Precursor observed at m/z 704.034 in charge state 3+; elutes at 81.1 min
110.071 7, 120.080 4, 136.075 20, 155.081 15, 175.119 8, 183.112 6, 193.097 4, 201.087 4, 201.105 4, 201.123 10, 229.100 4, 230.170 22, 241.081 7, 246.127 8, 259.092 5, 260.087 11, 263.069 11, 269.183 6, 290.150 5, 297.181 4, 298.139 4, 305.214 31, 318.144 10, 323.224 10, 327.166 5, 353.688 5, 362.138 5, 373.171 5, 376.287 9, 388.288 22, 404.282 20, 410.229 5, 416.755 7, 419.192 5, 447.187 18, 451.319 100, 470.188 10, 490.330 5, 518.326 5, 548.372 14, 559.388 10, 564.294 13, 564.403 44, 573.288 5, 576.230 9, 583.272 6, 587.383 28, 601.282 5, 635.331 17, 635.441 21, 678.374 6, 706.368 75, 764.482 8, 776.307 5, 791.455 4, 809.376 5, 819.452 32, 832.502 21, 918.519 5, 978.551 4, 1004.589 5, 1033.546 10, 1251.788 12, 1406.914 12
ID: EVSDGIVAPGYEEEALK[+304.2071] (90%)
Modifications: a TMTpro tag on K17
Calculated monoisotopic mass: 2109.0802 Da
Intensity explained: 39%
Cleavages seen: 5 of 16
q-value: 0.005
Protein: Bifunctional purine biosynthesis protein ATIC (Atic, Q9CWJ9)
Location: 336-352
Taxon: Mus musculus
Observed mass: 2109.080 Da
Stretches of unproven order: E1-I6, V7-E13
Matched peaks:
* 451.32 = y1
* 564.40 = y2
* 635.44 = y3
* 764.48 = y4
* 601.28 = b6
* 298.14 = b3-H2O
* 470.19 = b5-H2O
* 583.27 = b6-H2O
* 201.12 = a2
* 573.29 = a6
* 260.09 = internal SDG
* 318.14 = internal PGY
* 373.17 = internal SDGI
* 447.19 = internal PGYE
* 576.23 = internal PGYEE
* 136.08 = imm(Y)
* 305.21 = intact tag

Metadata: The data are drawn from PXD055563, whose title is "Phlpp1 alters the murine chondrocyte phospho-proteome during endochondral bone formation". Material from Mus musculus was analysed. Conditions of this sample: material: chondrocytes; extract: total protein (unenriched); fraction: 06. The protein sample was treated with trypsin for digestion. What were the spectra measured on? Orbitrap Fusion Lumos.